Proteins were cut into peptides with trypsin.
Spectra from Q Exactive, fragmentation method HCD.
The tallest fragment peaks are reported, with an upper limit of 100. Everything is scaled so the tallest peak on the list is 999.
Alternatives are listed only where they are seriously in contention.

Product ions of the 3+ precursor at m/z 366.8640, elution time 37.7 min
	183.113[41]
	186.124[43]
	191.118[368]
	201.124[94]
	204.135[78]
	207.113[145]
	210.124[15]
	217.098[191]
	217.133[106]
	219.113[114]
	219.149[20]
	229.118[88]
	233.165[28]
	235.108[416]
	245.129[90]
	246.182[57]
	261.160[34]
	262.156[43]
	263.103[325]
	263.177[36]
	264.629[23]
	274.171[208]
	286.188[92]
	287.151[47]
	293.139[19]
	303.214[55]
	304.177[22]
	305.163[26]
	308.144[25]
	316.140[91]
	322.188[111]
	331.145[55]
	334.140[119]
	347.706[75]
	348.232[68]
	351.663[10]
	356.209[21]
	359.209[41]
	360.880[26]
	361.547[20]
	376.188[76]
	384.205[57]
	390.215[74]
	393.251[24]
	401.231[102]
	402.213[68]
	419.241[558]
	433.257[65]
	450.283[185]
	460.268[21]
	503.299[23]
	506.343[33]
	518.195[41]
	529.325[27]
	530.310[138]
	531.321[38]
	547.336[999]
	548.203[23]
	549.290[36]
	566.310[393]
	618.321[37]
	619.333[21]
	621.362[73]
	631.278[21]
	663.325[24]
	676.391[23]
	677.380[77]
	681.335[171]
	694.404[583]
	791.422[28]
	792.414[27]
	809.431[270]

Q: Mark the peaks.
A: 303.214 = y2 +RK; 450.283 = y3 +F; 547.336 = y4 +P; 274.171 = y4++; 694.404 = y5 +F; 347.706 = y5++; 809.431 = y6 +D; 286.188 = y2-NH3; 433.257 = y3-NH3; 217.133 = y3-NH3++; 529.325 = y4-H2O; 530.310 = y4-NH3; 677.380 = y5-NH3; 791.422 = y6-H2O; 262.156 = a3; 334.140 = internal AFD; 401.231 = internal PFR

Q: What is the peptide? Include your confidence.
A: {"AAFDFPFRK": "secure"}

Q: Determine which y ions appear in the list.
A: y2, y3, y4, y5 and y6.